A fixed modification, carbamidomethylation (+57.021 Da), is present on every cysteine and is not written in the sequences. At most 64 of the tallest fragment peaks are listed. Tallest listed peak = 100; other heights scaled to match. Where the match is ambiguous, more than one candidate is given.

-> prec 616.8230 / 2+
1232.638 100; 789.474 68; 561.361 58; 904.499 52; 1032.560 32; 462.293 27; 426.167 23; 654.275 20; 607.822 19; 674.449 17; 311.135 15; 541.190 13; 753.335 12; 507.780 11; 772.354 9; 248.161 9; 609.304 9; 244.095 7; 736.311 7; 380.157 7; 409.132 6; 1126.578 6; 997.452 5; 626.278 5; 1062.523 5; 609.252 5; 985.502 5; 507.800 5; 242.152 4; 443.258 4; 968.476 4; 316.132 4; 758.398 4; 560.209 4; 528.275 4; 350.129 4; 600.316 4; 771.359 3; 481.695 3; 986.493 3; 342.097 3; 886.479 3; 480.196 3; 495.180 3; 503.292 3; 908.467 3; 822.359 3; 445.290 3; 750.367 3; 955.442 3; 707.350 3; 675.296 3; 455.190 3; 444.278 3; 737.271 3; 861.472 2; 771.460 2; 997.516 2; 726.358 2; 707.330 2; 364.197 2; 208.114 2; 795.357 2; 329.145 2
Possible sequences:
1. EAQDDLVK[+86.0368]TK (90%)
Mods: hydroxyisobutyrylation on K8 | Intensity explained: 75% | Observed mass: 1231.631 Da
Assignments: 244.10 is internal QD; 248.16 is y2; 311.14 is b3-H2O; 329.15 is b3; 426.17 is b4-H2O; 444.28 is y3-H2O; 462.29 is y3; 507.78 is y8-H2O++; 541.19 is b5-H2O; 561.36 is y4; 607.82 is prec-H2O++; 654.28 is b6-H2O; 674.45 is y5; 753.34 is b7-H2O; 771.36 is b7; 771.46 is y6-H2O; 789.47 is y6; 886.48 is y7-H2O; 904.50 is y7; 1032.56 is y8; 1232.64 is prec

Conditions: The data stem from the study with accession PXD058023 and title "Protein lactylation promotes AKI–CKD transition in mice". Sample: Mus musculus. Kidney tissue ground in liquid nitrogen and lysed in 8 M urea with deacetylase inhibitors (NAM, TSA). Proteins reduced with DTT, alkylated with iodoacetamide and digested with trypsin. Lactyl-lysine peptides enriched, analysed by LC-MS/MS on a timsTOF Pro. Sample conditions: material: kidney. The proteins underwent trypsin digestion. Instrument: timsTOF Pro. The peak lists were processed by MaxQuant, which moves fragments of known charge to their 1+ m/z.